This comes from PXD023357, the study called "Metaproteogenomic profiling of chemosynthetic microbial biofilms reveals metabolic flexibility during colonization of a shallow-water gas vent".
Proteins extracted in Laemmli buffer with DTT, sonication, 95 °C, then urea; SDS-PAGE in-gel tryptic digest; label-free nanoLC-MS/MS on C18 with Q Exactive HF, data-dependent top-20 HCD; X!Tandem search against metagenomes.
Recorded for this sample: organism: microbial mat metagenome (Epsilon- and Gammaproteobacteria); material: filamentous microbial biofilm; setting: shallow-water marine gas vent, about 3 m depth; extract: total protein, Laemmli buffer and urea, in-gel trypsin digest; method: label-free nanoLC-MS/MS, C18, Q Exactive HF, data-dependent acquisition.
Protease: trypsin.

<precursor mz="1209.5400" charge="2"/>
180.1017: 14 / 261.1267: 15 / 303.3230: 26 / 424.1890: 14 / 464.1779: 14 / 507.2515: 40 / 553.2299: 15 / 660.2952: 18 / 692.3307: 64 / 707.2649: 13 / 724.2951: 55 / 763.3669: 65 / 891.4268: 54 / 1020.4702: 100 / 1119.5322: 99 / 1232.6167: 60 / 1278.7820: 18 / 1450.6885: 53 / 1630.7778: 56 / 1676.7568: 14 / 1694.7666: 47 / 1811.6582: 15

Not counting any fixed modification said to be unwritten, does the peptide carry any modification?
Affirmative: oxidation on M2 and oxidation on M8.

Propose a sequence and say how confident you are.
LM[Oxidation]YEGNPM[Oxidation]SMIVEQAGGASSTGR, probability 0.90; alternatively LM[Oxidation]YEGNPMSM[Oxidation]IVEQAGGASSTGR, probability 0.05
The peaks do not settle the modification site.

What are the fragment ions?
y11 at 1020.4702, y12 at 1119.5322, y9 at 763.3669, y8 at 692.3307, y13 at 1232.6167, y17-CH4SO at 1630.7778, b6 at 724.2951, y10 at 891.4268, y15 at 1450.6885, y17 at 1694.7666, y5 at 507.2515, b6-CH4SO at 660.2952, b4 at 553.2299, b2 at 261.1267, y17-H2O at 1676.7568, b3 at 424.1890, YEGN internal at 464.1779, b6-NH3 at 707.2649

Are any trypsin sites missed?
No missed sites.